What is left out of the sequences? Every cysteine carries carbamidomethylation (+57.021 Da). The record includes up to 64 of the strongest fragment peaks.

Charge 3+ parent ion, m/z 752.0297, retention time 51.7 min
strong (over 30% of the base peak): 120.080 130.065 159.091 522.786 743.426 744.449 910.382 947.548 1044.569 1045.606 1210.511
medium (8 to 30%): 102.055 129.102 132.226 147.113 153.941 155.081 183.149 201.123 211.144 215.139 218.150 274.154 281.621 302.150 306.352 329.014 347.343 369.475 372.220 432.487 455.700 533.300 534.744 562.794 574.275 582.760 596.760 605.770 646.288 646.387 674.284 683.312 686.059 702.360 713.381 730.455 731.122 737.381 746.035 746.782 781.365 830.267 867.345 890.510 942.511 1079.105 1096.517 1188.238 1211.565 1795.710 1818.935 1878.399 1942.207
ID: QYRWM(ox)EWNPGFPLSIDAK (0.99)
Monoisotopic mass: 2253.0677 Da
Precursor error: -0.2 ppm
Explained intensity: 57%
Bond coverage: 9 of 17
Protein match: Polyunsaturated fatty acid 5-lipoxygenase (ALOX5, P09917)
Taxon: Homo sapiens
Residues the ladder does not order: Q1-M5, W7-N8, P9-G10, S14-D16
Annotation: imm(E) (102.06) | imm(F) (120.08) | y1-H2O (129.10) | y1 (147.11) | int(PG) (155.08) | imm(W) (159.09) | int(PL-CO) (183.15) | y2-NH3 (201.12) | int(PL) (211.14) | y2 (218.15) | int(PGF) (302.15) | y7 2+ (372.22) | b6 2+ (455.70) | y10 2+ (522.79) | y5 (533.30) | b8-H2O 2+ (596.76) | b8 2+ (605.77) | y6 (646.39) | b10-NH3 2+ (674.28) | y13 2+ (737.38) | y7 (743.43) | parent-H2O 3+ (746.04) | y8 (890.51) | b6 (910.38) | y10 (1044.57) | b8 (1210.51)

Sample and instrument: The specimen is from Homo sapiens. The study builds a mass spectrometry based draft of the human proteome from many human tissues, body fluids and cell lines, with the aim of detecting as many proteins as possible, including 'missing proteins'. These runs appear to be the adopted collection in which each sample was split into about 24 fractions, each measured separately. Proteolytic enzyme: trypsin. Fragmentation | HCD.